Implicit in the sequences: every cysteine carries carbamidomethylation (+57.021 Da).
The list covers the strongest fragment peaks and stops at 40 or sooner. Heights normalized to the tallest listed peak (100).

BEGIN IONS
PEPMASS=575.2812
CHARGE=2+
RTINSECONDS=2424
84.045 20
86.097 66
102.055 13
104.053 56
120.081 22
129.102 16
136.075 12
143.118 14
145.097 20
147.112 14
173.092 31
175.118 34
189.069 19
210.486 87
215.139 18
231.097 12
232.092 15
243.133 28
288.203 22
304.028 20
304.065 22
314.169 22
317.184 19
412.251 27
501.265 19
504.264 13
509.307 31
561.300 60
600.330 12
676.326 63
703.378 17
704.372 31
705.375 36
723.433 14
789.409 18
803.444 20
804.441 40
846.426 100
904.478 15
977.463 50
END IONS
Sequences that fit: {"ATMGLDGLSER": "high, 99%"}
Modified residues: none
Elemental formula: C46H80N14O18S
Explained intensity: 47%
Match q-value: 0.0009
Source protein: Fructose-bisphosphate aldolase 1 (ald-1, Q8I8I2)
Position in protein: 123-133
Taxon: Toxoplasma gondii
Fragment ions:
* 84.045 = imm. E-H2O
* 86.097 = imm. L/I
* 102.055 = imm. E
* 104.053 = imm. M
* 145.097 = a2+
* 173.092 = b2+
* 175.118 = y1+
* 189.069 = internal MG
* 561.300 = y5+
* 676.326 = y6+
* 789.409 = y7+
* 846.426 = y8+
* 977.463 = y9+

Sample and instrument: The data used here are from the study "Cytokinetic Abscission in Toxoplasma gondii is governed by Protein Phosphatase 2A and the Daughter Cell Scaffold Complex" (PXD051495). Sample source (organism): Toxoplasma gondii. Protease: trypsin. Acquisition was done on Q Exactive HF.